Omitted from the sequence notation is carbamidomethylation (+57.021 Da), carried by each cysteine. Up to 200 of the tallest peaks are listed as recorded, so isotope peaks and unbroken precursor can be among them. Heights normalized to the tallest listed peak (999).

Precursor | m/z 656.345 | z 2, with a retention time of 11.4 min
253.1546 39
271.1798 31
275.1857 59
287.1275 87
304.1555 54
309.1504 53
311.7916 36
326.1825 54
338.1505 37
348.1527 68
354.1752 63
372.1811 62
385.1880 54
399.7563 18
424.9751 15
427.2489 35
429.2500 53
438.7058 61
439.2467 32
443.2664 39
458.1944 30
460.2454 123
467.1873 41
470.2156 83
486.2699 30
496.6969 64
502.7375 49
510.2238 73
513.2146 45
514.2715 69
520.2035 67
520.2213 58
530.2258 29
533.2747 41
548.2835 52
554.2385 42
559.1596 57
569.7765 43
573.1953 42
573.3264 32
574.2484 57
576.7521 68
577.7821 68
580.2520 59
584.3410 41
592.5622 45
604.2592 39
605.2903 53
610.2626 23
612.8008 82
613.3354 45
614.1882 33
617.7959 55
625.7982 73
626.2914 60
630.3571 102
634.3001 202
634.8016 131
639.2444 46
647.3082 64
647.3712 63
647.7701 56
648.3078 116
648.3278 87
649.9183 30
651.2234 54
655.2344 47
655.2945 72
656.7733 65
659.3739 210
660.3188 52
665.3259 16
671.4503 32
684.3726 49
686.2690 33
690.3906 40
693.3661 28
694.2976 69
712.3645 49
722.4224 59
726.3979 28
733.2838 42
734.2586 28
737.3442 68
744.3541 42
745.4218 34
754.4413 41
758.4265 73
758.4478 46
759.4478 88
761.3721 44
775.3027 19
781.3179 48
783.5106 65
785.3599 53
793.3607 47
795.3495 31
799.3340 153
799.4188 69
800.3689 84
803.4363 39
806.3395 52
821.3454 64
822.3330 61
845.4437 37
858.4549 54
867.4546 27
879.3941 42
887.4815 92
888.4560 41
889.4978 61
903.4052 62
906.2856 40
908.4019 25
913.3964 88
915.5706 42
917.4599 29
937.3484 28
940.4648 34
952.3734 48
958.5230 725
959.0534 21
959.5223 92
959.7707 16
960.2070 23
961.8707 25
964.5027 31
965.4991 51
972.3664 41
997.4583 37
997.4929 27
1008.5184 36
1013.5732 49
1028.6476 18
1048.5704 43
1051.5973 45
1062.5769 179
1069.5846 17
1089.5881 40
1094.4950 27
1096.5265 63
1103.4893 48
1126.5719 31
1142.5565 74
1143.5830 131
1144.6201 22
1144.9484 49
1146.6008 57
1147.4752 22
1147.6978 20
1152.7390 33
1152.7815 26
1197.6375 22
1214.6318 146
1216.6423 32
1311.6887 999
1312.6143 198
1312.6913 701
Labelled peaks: 304.1555 [y2], 326.1825 [a4], 354.1752 [b4], 659.3739 [y5], 758.4478 [y6], 887.4815 [y7], 958.5230 [y8], 959.5223 [y8 iso1], 1008.5184 [b10], 1126.5719 [y10-17], 1143.5830 [y10], 1214.6318 [y11], 1311.6887 [prec], 1312.6913 [prec iso1]
ID: PAGQAEVEIIER [confident]
PTMs: none; Molecular formula: C56H94N16O20; Monoisotopic mass: 1310.6830 Da; Share of listed intensity explained: 31%; Bond coverage: 7 of 11; Organism: Mus musculus; Measured neutral mass: 1310.675 Da; Stretches of unproven order: G3-Q4, E8-I10, E11-R12

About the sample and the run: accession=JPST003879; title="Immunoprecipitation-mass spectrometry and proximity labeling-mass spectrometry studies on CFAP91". The analysed material came from Mus musculus. The sample: method: nanoLC-MS/MS, timsTOF Pro. Proteins were cut into peptides with trypsin.